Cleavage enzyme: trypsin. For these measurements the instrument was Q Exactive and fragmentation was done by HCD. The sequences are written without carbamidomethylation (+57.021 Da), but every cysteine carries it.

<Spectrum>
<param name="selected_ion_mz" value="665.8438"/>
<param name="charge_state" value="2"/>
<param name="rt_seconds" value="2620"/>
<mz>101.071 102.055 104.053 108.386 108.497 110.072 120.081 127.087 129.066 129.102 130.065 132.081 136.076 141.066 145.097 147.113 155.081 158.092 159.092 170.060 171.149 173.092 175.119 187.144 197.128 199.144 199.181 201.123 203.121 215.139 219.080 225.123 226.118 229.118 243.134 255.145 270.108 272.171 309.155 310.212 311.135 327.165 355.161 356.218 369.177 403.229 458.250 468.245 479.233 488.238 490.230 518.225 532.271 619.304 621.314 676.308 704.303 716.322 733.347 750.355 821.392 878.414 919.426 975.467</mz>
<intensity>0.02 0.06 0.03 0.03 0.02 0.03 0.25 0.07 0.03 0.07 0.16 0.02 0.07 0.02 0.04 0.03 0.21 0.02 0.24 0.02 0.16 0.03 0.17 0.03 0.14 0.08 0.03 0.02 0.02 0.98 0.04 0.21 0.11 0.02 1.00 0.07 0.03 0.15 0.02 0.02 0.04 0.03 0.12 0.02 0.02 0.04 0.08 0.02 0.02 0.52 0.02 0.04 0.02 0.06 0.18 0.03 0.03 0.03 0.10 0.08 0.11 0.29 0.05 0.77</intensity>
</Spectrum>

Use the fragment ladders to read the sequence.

Precursor m/z = 665.8438, charge = 2+, neutral mass = 1329.673 Da.

Take water plus a proton (19.018) as the start and read the y series from the C-terminus:
y1 175.119: +156.101 = R
y2 272.171: +97.052 = P
y3 458.250: +186.079 = W
y4 621.314: +163.064 = Y
y5 750.355: +129.041 = E
y6 821.392: +71.037 = A
y7 878.414: +57.022 = G
y8 975.467: +97.053 = P
Delta mass, final y ion to intact peptide (MH+): 355.21 = a stretch of undetermined residues

b-ion ladder, read starting at the N-terminus, from a single proton (1.007):
b2 243.134: +242.127 = a mass that would fit E + L/I, or K + N
b3 356.218: +113.084 = L/I

That gives [gap 242.127]LPGAEYWPR; these steps do not settle the rest. L = Leu or Ile.

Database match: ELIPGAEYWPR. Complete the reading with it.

The gap of 242.127 is EL, calculated 242.127.
The peptide's calculated mass is 1329.672 Da.

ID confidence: 99%
Peak identities: 101.07 = int. GA-28, 102.06 = a1, 127.09 = int. PG-28, 129.07 = int. GA, 136.08 = immonium Y, 155.08 = int. PG, 158.09 = y1-17, 159.09 = immonium W, 175.12 = y1, 215.14 = a2, 225.12 = b2-18, 226.12 = int. PGA, 243.13 = b2, 255.15 = y2-17, 272.17 = y2, 355.16 = int. PGAE, 356.22 = b3, 458.25 = y3, 479.23 = y8-18(2+), 488.24 = y8(2+), 518.23 = int. PGAEY, 621.31 = y4, 704.30 = int. PGAEYW, 750.36 = y5, 821.39 = y6, 878.41 = y7, 975.47 = y8